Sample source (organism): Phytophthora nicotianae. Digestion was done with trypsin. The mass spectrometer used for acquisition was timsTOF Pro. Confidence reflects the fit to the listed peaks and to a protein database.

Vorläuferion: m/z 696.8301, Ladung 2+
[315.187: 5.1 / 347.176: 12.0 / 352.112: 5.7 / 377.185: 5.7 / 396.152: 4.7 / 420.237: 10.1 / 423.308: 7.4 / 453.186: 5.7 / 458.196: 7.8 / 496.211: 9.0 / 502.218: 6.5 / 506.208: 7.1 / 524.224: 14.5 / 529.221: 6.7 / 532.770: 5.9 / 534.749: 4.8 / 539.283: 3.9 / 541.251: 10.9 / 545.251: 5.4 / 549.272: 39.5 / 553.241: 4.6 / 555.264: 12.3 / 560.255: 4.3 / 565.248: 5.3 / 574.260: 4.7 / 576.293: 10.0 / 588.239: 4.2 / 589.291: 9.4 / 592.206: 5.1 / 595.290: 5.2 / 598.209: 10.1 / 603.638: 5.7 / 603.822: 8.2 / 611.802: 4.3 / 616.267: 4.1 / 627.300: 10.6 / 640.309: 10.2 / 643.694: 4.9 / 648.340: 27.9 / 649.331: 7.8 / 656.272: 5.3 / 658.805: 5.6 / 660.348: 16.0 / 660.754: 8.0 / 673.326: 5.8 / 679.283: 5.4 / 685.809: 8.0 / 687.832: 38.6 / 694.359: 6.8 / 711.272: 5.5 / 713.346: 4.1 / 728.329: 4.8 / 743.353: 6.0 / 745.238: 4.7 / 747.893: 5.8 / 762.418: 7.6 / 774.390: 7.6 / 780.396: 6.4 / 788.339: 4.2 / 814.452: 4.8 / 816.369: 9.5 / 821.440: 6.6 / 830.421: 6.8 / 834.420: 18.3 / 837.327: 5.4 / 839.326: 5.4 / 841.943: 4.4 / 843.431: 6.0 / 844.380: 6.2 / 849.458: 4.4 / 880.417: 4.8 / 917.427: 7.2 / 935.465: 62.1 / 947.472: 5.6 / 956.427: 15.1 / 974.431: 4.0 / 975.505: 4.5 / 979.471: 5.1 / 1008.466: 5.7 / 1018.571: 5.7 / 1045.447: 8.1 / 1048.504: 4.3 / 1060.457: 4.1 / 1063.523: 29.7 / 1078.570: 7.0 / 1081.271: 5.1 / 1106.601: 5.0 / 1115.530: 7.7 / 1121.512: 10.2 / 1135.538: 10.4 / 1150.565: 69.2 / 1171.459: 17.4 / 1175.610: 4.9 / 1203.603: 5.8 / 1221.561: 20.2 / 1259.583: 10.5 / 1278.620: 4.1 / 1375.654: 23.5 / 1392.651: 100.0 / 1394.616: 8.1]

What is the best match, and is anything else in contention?
NGASQTWVESWK [near certain]

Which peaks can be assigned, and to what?
549.27 -> y4, 648.34 -> y5, 834.42 -> y6, 935.47 -> y7, 1063.52 -> y8, 1150.57 -> y9, 1278.62 -> y11, 458.20 -> b5, 844.38 -> b8, 1060.46 -> b10, 1203.60 -> y10-H2O, 956.43 -> b9-NH3, 687.83 -> prec-H2O^2

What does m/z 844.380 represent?
m/z 844.380 is identified as b8, representing the first 8 residues (NGASQTWV), charge 1+.

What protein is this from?
Multiple inositol polyphosphate phosphatase 1 (L917_18617, W2K6Z4), residues 94 to 105 (other genes whose proteins hold it: 2).

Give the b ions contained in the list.
b5, b8 and b10.